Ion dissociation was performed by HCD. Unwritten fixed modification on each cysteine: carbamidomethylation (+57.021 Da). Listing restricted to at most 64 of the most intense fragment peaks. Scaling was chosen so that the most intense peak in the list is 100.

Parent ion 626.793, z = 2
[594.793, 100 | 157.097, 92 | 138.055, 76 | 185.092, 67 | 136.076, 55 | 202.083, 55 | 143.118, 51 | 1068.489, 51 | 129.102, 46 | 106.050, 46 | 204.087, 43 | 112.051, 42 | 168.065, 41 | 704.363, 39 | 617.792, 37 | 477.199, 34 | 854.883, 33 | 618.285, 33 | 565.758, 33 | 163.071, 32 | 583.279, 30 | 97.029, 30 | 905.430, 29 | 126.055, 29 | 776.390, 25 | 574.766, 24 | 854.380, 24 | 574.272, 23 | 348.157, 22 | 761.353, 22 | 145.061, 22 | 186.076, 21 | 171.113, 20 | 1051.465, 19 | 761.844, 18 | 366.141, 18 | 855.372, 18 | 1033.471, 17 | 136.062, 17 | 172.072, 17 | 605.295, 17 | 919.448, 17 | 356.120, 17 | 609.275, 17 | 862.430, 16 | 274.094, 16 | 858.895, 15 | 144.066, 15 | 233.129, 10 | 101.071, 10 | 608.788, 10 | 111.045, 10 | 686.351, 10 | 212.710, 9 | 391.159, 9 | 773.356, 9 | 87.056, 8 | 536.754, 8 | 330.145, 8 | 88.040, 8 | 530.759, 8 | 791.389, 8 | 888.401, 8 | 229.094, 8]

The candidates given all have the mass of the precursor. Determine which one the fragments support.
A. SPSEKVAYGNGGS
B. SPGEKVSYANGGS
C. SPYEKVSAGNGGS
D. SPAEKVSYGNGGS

C, sequence SPYEKVSAGNGGS. Matches among the b and y ions: 9 for A, 7 for B, 16 for C and 9 for D.

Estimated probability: 0.99
Assigned peaks: 87.056 Imm-N, 88.040 y(1)-H2O, 106.050 y(1), 136.076 Imm-Y, 145.061 y(2)-H2O, 157.097 a(2), 163.071 y(2), 172.072 internal GN, 185.092 b(2), 202.083 y(3)-H2O, 229.094 internal GNG, 330.145 b(3)-H2O, 348.157 b(3), 391.159 y(5), 477.199 b(4), 536.754 b(11)-H2O^2+, 565.758 b(12)-NH3^2+, 574.272 b(12)^2+, 574.766 y(12)-NH3^2+, 583.279 y(12)^2+, 605.295 b(5), 617.792 prec-H2O^2+, 618.285 prec-NH3^2+, 686.351 b(6)-H2O, 704.363 b(6), 776.390 y(9), 791.389 b(7), 862.430 b(8), 888.401 y(10)-NH3, 905.430 y(10), 919.448 b(9), 1051.465 y(11)-NH3, 1068.489 y(11)